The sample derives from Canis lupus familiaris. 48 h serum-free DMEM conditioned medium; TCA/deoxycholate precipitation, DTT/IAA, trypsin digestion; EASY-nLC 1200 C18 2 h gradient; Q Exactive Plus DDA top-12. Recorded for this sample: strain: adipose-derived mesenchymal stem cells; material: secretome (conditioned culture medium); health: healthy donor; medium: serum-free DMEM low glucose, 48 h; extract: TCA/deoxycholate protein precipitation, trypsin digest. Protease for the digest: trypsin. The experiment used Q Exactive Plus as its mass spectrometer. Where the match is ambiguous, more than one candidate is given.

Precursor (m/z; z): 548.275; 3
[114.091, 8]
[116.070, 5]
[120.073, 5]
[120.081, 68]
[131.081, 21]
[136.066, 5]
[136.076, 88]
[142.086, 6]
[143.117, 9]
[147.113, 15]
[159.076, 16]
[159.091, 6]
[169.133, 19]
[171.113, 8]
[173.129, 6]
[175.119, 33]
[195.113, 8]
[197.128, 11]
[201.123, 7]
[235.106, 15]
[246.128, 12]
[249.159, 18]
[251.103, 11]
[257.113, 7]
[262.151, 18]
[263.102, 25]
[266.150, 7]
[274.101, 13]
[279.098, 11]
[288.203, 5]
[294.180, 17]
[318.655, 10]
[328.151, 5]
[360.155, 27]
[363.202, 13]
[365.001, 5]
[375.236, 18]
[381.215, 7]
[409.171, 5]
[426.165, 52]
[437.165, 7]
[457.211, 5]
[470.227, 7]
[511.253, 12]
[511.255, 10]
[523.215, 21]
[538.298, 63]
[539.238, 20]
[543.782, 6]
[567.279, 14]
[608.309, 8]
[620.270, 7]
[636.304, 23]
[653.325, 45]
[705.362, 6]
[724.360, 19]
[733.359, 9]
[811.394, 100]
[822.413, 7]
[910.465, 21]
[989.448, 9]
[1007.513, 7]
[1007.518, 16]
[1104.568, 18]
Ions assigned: 175.119 = y1, 262.151 = y2, 375.236 = y3, 538.298 = y4, 653.325 = y5, 724.360 = y6, 811.394 = y7, 910.465 = y8, 1007.513 = y9, 1104.568 = y10, 263.102 = b2, 426.165 = b3, 636.304 = b5, 733.359 = b6, 318.655 = y5-NH3^2, 543.782 = y10-H2O^2, 235.106 = a2, 608.309 = a5, 705.362 = a6, 131.081 = int. SA-CO, 159.076 = int. SA, 169.133 = int. PV-CO, 173.129 = int. LS-CO, 195.113 = int. PP, 197.128 = int. PV, 201.123 = int. LS, 251.103 = int. DY-CO, 274.101 = int. SAD, 279.098 = int. DY, 294.180 = int. PPV, 381.215 = int. PPVS, 437.165 = int. SADY, 470.227 = int. PVSAD, 567.279 = int. PPVSAD, 120.081 = F immonium, 136.076 = Y immonium
Peptide call: FDYIPPVSADYLSR (prob. 99%)
Modified residues: none; Molecular formula: C77H111N17O23; Calculated monoisotopic mass: 1641.8039 Da; Share of listed intensity explained: 75%; Backbone bonds with an ion: 12 of 13; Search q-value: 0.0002; From protein: Thrombospondin-2 (THBS2, A0A8I3NB75); Protein positions: 116-129; Species: Canis lupus; Observed mass: 1641.803 Da; Order not fixed by the main ion series: F1-D2